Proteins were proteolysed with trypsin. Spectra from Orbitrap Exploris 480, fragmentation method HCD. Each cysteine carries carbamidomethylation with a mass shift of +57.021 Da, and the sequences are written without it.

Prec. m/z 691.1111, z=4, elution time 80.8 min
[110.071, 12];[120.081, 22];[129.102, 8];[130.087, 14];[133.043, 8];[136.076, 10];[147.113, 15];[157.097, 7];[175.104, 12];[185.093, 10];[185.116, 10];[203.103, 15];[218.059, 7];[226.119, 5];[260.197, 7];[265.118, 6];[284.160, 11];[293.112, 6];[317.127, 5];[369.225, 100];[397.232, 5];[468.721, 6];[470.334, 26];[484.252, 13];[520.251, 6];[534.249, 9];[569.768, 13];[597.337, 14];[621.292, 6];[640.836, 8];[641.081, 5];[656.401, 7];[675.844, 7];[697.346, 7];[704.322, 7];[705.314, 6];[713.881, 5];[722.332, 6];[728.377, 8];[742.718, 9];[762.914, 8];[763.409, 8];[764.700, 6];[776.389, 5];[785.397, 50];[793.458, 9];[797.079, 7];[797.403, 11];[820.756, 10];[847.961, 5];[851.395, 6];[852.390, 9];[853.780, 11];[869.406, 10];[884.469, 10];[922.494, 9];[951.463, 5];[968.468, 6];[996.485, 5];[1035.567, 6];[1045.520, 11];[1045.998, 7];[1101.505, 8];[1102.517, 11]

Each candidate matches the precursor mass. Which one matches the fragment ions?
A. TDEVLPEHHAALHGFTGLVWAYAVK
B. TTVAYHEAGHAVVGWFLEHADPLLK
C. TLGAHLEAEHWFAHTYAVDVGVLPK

Best fit: B
In terms of matched b and y ions, the counts are 1 for A, 18 for B and 3 for C.

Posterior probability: 99%
Assignments: H immonium 110.071 | F immonium 120.081 | y1-H2O 129.102 | y1-NH3 130.087 | Y immonium 136.076 | y1 147.113 | b2-H2O 185.093 | b2 203.103 | y2 260.197 | b3-H2O 284.160 | y7^2+ 397.232 | y4 470.334 | b10^2+ 534.249 | b11^2+ 569.768 | y6 656.401 | b14^2+ 697.346 | y20^3+ 742.718 | y13^2+ 762.914 | y13^2+ iso1 763.409 | b21^3+ 764.700 | y7 793.458 | y21^3+ 797.079 | y22^3+ 820.756 | y15^2+ 847.961 | y23^3+ 853.780 | y8 922.494
Probably mixed in: YETNLTFVGCVGMLDPPR/3 at m/z 690.33, with b2 293.112 | y3 369.225 | y4 484.252 | y5 597.337 | b5 621.292 | b6 722.332 | y6 728.377 | y7 785.397 | b7 869.406 | y8 884.469 | b8 968.468